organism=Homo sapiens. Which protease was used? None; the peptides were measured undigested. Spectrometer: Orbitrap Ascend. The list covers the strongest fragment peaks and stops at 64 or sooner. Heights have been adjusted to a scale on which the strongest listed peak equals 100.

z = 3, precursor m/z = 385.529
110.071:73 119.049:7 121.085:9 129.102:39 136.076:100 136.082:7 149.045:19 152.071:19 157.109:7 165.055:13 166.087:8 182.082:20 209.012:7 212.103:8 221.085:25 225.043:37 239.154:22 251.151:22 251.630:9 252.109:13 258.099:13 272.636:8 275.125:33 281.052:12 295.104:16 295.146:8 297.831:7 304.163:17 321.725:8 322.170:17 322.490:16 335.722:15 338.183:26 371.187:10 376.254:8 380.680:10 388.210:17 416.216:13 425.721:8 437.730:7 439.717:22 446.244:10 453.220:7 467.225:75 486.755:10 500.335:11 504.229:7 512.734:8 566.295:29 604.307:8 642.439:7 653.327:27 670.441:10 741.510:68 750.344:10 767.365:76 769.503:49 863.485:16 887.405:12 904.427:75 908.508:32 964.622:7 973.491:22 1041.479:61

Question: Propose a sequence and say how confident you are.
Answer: {"IHHNSVERY": "99%"}

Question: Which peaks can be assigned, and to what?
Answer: 110.07 -> Imm-H; 136.08 -> Imm-Y; 182.08 -> y1; 251.15 -> b2; 251.63 -> b4++; 252.11 -> internal-HN; 275.13 -> internal-HH; 295.15 -> b5++; 338.18 -> y2; 388.21 -> b3; 467.23 -> y3; 512.73 -> y8-NH3++; 566.30 -> y4; 653.33 -> y5; 750.34 -> y6-NH3; 767.37 -> y6; 887.41 -> y7-NH3; 904.43 -> y7; 973.49 -> b8; 1041.48 -> y8

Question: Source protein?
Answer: Kelch-like ECH-associated protein 1 (KEAP1, Q14145), residues 435 to 443.

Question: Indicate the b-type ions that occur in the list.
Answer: b2, b3, b4, b5 and b8.